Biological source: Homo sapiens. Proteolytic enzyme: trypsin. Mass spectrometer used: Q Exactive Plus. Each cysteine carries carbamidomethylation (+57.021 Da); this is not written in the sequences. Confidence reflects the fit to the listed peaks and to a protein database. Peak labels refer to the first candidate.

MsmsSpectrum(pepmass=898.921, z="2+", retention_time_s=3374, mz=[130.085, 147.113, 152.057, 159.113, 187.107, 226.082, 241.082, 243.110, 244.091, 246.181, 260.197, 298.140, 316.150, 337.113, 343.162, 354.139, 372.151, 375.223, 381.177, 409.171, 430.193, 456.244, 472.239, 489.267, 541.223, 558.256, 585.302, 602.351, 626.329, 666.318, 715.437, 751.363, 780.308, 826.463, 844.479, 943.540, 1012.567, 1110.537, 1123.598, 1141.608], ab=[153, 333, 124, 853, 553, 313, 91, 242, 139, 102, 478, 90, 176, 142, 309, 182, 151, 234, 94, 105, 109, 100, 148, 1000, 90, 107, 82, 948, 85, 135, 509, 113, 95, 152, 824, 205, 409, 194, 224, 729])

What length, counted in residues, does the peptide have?
The peptide is 15 residues long.

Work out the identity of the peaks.
147.11 -> y1 +K | 260.20 -> y2 +L | 375.22 -> y3 +D | 489.27 -> y4 +N | 602.35 -> y5 +I | 715.44 -> y6 +I | 844.48 -> y7 +E | 943.54 -> y8 +V | 1110.54 -> y9 +S(+79.97) | 187.11 -> b2 +SV | 316.15 -> b3 +E | 430.19 -> b4 +N | 558.26 -> b5 +Q | 130.09 -> y1-NH3 | 472.24 -> y4-NH3 | 826.46 -> y7-H2O | 1012.57 -> y9-H3PO4 | 1141.61 -> y10-H3PO4 | 298.14 -> b3-H2O | 541.22 -> b5-NH3 | 159.11 -> a2 | 226.08 -> internal EN-H2O | 243.11 -> internal NQ | 244.09 -> internal EN | 343.16 -> internal VEN | 354.14 -> internal ENQ-H2O | 372.15 -> internal ENQ | 456.24 -> internal IIND

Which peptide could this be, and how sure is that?
SVENQES(+79.97)VEIINDLK, probability 0.99